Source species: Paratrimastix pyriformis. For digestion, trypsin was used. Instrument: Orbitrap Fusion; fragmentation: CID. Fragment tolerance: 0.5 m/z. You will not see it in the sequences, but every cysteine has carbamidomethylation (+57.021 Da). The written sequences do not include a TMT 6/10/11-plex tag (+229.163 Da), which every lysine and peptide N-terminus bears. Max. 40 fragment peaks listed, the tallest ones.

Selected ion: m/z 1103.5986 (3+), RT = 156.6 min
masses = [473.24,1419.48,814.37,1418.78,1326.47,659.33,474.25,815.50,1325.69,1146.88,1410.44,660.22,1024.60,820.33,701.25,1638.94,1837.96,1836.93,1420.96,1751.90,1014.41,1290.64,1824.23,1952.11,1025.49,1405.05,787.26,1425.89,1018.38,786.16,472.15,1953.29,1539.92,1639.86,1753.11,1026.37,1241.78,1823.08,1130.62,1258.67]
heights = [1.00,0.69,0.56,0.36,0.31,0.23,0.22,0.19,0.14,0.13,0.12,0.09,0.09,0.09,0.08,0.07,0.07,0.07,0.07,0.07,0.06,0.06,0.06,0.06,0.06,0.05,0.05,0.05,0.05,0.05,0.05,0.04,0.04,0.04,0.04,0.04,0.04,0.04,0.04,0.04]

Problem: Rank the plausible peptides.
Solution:
- TIQEIPITDGQNVLAEVQLDDGAWPK [99%]

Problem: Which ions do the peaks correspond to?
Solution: y2 (473.24); b5 (814.37); b24 2+ (1418.78); y3 (659.33); y2 isotope (474.25); b5 isotope (815.50); b23 2+ (1325.69); b19 2+ (1146.88); y3 isotope (660.22); b7 (1024.60); b13 2+ (820.33); b4 (701.25); b13 (1638.94); b14 (1751.90); b22 2+ (1290.64); b16 (1952.11); b7 isotope (1025.49); y5 (787.26); b11 (1425.89); b16 isotope (1953.29); b13 isotope (1639.86); b15 (1823.08); y8 (1130.62); y9 (1258.67)

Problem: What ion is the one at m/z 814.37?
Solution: The ion b5 gives the peak at m/z 814.37; it corresponds to the first 5 residues (TIQEI), charge 1+.

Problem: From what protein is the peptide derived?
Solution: ubiquitinyl hydrolase 1 (PAPYR_5347, A0ABQ8UNC9), residues 199 to 224.